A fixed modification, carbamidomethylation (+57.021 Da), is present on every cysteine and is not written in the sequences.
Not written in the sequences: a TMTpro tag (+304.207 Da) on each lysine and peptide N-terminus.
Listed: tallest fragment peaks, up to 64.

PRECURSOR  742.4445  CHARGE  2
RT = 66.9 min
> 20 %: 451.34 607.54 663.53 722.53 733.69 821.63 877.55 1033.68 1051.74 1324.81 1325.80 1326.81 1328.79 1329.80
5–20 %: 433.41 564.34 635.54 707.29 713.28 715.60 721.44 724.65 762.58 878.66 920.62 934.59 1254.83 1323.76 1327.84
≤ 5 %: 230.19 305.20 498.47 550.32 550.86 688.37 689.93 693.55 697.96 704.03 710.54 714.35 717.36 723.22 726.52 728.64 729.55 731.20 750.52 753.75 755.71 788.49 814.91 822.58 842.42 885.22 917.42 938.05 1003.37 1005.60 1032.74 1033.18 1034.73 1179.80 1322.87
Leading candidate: QMVVDGVK
Conf.: 99%
Theoretical neutral mass: 1482.8725 Da
Error: +1.3 ppm
Matched intensity: 59%
Cleavages seen: 7 of 7
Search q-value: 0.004
Source protein: Creatine kinase B-type (Ckb, Q04447)
Position in protein: 351-358
Observed mass: 1482.874 Da
Order taken from the database: none
Peak labels:
y1 +K: 451.34
y3 +GV: 607.54
y4 +D: 722.53
y5 +V: 821.63
y6 +V: 920.62
y7 +M: 1051.74
b1 +Q: 433.41
b2 +M: 564.34
b3 +V: 663.53
b4 +V: 762.58
b5 +D: 877.55
b6 +G: 934.59
b7 +V: 1033.68
a3: 635.54
p-H2O++: 733.69
y5 M+1: 822.58
b5 M+1: 878.66

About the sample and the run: The sample was prepared from Mus musculus. Sample details: material: retina; mixed conditions: nine mouse strains at 4, 12 and 18 months, both sexes, plus pooled carrier channel. Protease used: trypsin. The instrument was Orbitrap Eclipse, and the fragmentation method was CID. Expect fragment mass errors of up to 0.5 m/z.